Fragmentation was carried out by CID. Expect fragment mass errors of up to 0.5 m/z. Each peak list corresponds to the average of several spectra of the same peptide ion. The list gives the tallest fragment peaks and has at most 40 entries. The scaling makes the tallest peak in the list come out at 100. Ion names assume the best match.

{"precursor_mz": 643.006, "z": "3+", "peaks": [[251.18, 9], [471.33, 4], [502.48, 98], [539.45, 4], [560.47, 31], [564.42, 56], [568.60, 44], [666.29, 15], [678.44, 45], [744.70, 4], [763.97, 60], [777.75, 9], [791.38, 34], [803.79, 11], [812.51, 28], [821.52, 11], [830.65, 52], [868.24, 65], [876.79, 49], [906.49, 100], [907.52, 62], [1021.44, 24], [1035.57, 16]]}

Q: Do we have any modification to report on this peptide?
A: No, nothing to report.

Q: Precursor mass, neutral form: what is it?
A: In daltons, 1925.996, from (m/z − 1.00728) × 3.

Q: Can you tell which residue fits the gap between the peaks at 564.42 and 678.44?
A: Gap: 114.02 | Match: asparagine (N) | Residue mass: 114.04

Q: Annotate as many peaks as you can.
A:
m/z 564.42: y4
m/z 678.44: y5
m/z 906.49: y7
m/z 1035.57: y8
m/z 251.18: b2
m/z 791.38: b7
m/z 1021.44: b9
m/z 763.97: b13^2
m/z 876.79: b15^2
m/z 666.29: y11-H2O^2
m/z 502.48: b9-H2O^2
m/z 568.60: b10^2 or y9^2

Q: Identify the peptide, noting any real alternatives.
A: LHIVDVNTENNNYILR
Certainty: 0.99
Alternative assignments: nothing close

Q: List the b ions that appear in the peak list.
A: b2, b7, b9, b13 and b15.

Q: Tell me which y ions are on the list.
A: y4, y5, y7 and y8.

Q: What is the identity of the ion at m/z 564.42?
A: The signal at m/z 564.42 corresponds to y4, namely the last 4 residues (YILR), charge 1+.